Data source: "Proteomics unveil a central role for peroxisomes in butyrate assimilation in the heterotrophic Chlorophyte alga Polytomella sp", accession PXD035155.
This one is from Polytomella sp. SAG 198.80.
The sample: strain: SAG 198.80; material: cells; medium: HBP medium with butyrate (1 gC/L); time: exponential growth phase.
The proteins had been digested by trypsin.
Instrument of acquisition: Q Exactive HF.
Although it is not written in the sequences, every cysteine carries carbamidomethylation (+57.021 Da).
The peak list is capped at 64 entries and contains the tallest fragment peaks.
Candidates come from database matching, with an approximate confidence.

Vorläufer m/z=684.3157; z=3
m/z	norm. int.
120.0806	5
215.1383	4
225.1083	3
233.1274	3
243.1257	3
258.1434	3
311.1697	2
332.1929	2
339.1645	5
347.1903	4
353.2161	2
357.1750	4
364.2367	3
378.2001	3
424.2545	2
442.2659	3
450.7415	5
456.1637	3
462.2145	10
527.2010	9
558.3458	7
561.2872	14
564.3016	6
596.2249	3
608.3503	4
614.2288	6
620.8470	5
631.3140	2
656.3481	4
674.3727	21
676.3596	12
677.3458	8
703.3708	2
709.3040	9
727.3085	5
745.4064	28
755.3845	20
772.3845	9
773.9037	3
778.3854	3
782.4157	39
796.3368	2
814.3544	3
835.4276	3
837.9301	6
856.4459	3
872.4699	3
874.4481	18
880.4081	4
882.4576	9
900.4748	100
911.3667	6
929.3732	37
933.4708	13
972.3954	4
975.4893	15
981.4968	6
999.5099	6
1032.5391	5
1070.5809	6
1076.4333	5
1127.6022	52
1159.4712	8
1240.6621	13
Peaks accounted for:
y3+: 347.19
y4+: 462.21
y5+: 561.29
y6+: 674.37
y7+: 745.41
y8+: 874.45
y9+: 975.49
b4+: 456.16
b5+: 527.20
b6+: 614.23
b7+: 727.31
b8+: 814.35
b9+: 929.37
b10+: 1076.43
y2-H2O+: 258.14
y6-H2O+: 656.35
y8-H2O+: 856.45
b6-H2O+: 596.22
b7-H2O+: 709.30
b8-H2O+: 796.34
b9-H2O+: 911.37
b11-H2O+: 1159.47
immonium F: 120.08
Call: SACHASLSDFTEALVDAEK
Est. probability: 99%
Error: -3.0 ppm
Matched intensity: 36%
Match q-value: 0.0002
Protein match: STI1 domain-containing protein (PPAR00522_LOCUS22116, A0A7S0VN33)
Neutral mass: 2049.925 Da